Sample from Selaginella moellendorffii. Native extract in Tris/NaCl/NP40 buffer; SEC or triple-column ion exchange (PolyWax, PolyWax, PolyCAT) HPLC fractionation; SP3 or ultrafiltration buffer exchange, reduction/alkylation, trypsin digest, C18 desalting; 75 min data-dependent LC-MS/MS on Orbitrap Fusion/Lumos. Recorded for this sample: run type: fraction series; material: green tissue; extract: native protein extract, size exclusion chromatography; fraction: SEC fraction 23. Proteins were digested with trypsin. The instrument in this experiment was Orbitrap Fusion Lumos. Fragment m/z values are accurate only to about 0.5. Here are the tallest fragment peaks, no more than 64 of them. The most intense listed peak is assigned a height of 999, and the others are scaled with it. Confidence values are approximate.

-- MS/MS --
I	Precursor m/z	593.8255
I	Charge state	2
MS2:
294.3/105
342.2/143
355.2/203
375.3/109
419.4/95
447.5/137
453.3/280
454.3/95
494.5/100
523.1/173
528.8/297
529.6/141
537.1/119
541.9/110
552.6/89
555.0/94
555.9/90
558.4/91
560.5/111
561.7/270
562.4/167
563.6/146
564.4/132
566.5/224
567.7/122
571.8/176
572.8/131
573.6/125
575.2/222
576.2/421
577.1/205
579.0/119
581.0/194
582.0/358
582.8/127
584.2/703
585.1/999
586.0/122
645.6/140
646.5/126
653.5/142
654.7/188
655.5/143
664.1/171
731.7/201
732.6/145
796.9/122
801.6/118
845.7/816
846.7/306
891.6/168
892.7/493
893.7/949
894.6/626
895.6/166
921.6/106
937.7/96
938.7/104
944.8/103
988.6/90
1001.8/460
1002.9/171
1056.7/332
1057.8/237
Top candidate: NAGVNGSVIVEK (0.98)
Modified residues: none | Molecular formula: C50H87N15O18 | Bonds covered: 6 of 11
Ion assignments: 375.3 = y_3, 731.7 = y_7, 845.7 = y_8, 944.8 = y_9, 1001.8 = y_10, 537.1 = y_11^2+, 342.2 = b_4, 893.7 = b_10-18, 585.1 = p-18^2+, 846.7 = y_8 isotope, 894.6 = b_10-18 isotope, 1002.9 = y_10 isotope